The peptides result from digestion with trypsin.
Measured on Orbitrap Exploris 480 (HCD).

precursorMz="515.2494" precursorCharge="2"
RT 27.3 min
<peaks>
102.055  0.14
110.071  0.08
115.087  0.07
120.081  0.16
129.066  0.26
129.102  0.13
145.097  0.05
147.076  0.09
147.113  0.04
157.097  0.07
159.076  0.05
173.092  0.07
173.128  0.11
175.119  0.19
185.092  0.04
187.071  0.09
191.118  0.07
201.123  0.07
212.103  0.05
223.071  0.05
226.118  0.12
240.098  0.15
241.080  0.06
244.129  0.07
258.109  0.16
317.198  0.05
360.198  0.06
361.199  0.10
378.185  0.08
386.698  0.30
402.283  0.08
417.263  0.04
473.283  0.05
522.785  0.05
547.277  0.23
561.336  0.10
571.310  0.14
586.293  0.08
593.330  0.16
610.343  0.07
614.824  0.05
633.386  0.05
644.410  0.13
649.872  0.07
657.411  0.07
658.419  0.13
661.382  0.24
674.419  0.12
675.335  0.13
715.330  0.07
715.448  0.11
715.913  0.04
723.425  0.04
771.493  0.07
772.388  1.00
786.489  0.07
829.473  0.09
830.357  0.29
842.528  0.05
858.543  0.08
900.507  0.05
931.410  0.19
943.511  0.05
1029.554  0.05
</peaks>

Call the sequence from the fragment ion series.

Precursor m/z 515.2494 at 2+ works out to 1028.484 Da neutral mass.

y series, read from the C-terminus, beginning at water plus a proton (19.018):
y1 175.119: +156.101 = R
y2 361.199: +186.080 = W
y3 547.277: +186.078 = W
y4 675.335: +128.058 = Q
y5 772.388: +97.053 = P
Between the last y ion and the whole peptide (MH+): 257.10 = possibly A + W, or E + Q

What the steps support is {257.10}PQWWR; they leave the rest open.

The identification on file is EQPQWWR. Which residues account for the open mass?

257.10 = EQ (calculated 257.101)
The peptide's calculated mass is 1028.483 Da.

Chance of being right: 99%
Fragment matches:
mz,ion
102.055,a1
175.119,y1
240.098,b2-H2O
241.080,b2-NH3
258.109,b2
361.199,y2
378.185,y5-NH3(2+)
386.698,y5(2+)
547.277,y3
675.335,y4
772.388,y5